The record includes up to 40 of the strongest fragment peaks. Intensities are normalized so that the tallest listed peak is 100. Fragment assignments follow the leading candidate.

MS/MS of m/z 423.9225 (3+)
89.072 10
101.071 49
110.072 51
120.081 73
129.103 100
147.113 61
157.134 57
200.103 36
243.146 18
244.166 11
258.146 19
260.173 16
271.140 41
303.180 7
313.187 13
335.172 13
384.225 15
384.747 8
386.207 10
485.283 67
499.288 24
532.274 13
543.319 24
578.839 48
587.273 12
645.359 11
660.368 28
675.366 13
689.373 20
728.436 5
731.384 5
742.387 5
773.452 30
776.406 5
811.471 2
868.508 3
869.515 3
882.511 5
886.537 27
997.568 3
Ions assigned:
| m/z | ion |
|---|---|
| 147.113 | y1 +K |
| 532.274 | y4 +QEQ |
| 660.368 | y5 +K |
| 773.452 | y6 +L |
| 886.537 | y7 +L |
| 543.319 | y9^2+ +AQ |
| 578.839 | y10^2+ +A |
| 384.225 | b4 |
| 129.103 | y1-18 |
| 258.146 | y2-17 |
| 386.207 | y3-18 |
| 869.515 | y7-17 |
| 997.568 | y8-17 |
| 499.288 | y8-17^2+ |
| 157.134 | a2 |
| 271.140 | int. AAQ |
| 313.187 | int. AQL |
| 101.071 | immonium Q |
Candidate peptides:
1. IAAQLLKQEQK [99%]
Molecular formula: C56H100N16O17; Bond coverage: 7 of 10; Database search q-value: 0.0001; From protein: Leucine-rich repeat and calponin homology domain-containing protein 2 (Lrch2, Q3UMG5); Location: 484-494

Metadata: Sample source (organism): Mus musculus. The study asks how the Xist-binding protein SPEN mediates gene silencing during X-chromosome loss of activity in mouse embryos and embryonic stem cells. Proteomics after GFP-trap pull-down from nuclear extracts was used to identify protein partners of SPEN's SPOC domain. Conditions of this sample: material: nuclear extract; extract: GFP-trap immunoprecipitate. enzyme=trypsin. Acquisition details: instrument Q Exactive HF-X, fragmentation HCD.